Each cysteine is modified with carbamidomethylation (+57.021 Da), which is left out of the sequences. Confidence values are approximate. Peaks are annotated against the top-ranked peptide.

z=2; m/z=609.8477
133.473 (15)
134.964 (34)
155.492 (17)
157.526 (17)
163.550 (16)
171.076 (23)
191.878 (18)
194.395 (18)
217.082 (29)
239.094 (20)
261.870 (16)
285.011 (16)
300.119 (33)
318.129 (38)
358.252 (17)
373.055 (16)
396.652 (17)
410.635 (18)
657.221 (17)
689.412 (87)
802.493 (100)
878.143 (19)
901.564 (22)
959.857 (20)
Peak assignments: y5 at 689.412 | y6 +I at 802.493 | y7 +V at 901.564 | b2 +TD at 217.082 | b3 +T at 318.129 | b3-H2O at 300.119
Ranking:
1) TDTVIILCRK, 0.90
PTMs: only the fixed ones; Formula: C52H95N15O16S; Theoretical neutral mass: 1217.6802 Da; Share of listed intensity explained: 48%; Backbone bonds with an ion: 4 of 9; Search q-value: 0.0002; Source protein: Calcyclin-binding protein (Cacybp, Q9CXW3); Residues: 148-157; Taxon: Mus musculus; Observed mass: 1217.681 Da

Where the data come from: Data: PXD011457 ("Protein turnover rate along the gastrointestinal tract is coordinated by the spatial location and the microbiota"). Species sampled: Mus musculus. Conditions of this sample: fraction: SAX fraction pH 11. Proteolysis: trypsin. Spectra were acquired by HCD fragmentation.